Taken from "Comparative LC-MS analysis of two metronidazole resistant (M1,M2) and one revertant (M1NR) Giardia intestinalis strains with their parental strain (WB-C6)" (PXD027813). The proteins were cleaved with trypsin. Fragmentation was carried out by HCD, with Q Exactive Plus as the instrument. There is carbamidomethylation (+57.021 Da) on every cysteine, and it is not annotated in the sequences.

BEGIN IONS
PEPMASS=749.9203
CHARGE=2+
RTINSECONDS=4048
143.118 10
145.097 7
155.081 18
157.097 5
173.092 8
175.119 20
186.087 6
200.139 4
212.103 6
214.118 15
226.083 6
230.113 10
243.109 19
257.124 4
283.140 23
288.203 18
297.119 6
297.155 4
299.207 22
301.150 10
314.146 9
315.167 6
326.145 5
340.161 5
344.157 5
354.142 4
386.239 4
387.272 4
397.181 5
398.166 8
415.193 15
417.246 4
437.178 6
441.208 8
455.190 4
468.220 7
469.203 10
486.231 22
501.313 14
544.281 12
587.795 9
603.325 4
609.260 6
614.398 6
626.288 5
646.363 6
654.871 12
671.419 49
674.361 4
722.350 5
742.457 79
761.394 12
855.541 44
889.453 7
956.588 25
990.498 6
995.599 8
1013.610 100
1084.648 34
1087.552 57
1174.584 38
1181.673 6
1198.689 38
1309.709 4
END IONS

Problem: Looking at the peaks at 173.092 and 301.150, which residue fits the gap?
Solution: The spacing of 128.058 matches glutamine (Q), whose residue mass is 128.059.

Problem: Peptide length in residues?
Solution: It has 15 residues.

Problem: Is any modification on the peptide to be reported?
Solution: No modifications to list.

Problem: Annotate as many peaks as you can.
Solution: {"y1": 175.119, "y2": 288.203, "y3": 387.272, "y4": 501.313, "y5": 614.398, "y6": 671.419, "y7": 742.457, "y8": 855.541, "y9": 956.588, "y10": 1013.610, "y11": 1084.648, "y12": 1198.689, "b2": 173.092, "b3": 301.150, "b4": 415.193, "b5": 486.231, "y10-18": 995.599, "y12-17": 1181.673, "y13-18^2": 654.871, "b2-18": 155.081, "b3-18": 283.140, "b4-18": 397.181, "b4-17": 398.166, "b5-18": 468.220, "b5-17": 469.203, "b7-18": 626.288, "a2": 145.097, "int NA": 186.087, "int TQ-18": 212.103, "int TQ": 230.113, "int QN": 243.109, "int QNA": 314.146, "int TQN-18": 326.145, "int TQN": 344.157}

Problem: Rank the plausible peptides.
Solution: ATQNAGTIAGLNVLR, 99%
Probably co-isolated: VGGISPTQSAWEIR (2+, m/z 750.89): b2 157.097, b3 214.118, y3 417.246, y4 603.325, y5 674.361, y6 761.394, y7 889.453, y8 990.498, y9 1087.552, y10 1174.584